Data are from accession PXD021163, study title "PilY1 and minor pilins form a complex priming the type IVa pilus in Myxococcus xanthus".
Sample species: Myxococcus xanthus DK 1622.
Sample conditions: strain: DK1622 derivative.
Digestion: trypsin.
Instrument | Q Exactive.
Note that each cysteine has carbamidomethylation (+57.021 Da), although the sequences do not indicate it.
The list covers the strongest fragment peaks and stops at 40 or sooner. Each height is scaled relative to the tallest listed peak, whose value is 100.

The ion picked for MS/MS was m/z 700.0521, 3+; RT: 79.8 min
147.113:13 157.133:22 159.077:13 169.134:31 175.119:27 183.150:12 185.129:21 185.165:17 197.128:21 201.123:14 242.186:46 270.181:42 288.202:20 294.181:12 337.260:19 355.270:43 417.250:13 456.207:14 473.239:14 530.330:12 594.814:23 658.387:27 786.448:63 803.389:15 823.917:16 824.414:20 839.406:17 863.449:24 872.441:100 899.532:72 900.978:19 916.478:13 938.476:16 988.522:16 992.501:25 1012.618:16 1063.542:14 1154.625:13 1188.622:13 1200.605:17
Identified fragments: y1 = 147.113 | y2 = 294.181 | y7 = 803.389 | y8 = 916.478 | y9 = 1063.542 | y10 = 1200.605 | y14^2 = 823.917 | y15^2 = 872.441 | b2 = 242.186 | b3 = 355.270 | b3-H2O = 337.260 | b3-H2O^2 = 169.134 | y14^2 isotope = 824.414
Top hit: LKLPPSYVHFISTYGTFK
Match probability: 99%
Could also be: none
Chemical formula: C103H152N22O25
Precursor mass error: +2.2 ppm
Bond coverage: 9 of 17
Protein's organism: Myxococcus xanthus
Order not shown by the fragments: L1-K2, P5-V8, S12-T16